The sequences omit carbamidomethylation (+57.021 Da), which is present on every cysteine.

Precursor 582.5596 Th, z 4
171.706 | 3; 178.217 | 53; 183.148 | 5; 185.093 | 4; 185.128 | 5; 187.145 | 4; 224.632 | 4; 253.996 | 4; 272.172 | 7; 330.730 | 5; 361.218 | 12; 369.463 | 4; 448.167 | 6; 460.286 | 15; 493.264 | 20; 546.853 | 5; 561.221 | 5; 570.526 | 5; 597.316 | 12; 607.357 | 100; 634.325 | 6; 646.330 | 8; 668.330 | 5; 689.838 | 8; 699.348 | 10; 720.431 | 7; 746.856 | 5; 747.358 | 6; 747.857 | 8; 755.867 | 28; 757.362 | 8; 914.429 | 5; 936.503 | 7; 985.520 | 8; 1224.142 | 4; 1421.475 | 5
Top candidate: LAQHFPK(+114.04)TTEENPIFVVSR (prob. 99%)
Modified residues: a diglycine remnant of ubiquitin on K7; Formula: C105H163N29O31; Precursor error: +1.0 ppm; Share of listed intensity explained: 54%; Backbone bonds with an ion: 9 of 18; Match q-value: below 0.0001; Taxon: Homo sapiens; Residues the ladder does not order: L1-A2, Q3-F5, P6-K7, T8-E10, E11-N12, V17-R19
Ion assignments: [(361.218, "y3"), (460.286, "y4"), (607.357, "y5"), (720.431, "y6"), (185.128, "b2"), (597.316, "b5"), (936.503, "b7"), (634.325, "b10(2+)"), (755.867, "b12(2+)"), (689.838, "b11-H2O(2+)"), (746.856, "b12-H2O(2+)"), (747.358, "b12-NH3(2+)"), (747.857, "b12-NH3(2+) 13C")]

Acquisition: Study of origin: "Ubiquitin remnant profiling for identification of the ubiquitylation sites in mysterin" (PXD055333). This sample is of Homo sapiens origin. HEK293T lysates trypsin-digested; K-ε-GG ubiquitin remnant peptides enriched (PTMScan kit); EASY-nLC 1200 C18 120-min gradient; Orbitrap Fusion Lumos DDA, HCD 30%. Sample details: strain: HEK293T; material: cells; genotype: mysterin RING finger mutant (H4014N) overexpression; extract: K-ε-GG ubiquitin remnant peptide enrichment. Digestion was done with trypsin. Instrument: Orbitrap Fusion Lumos (fragmentation by HCD).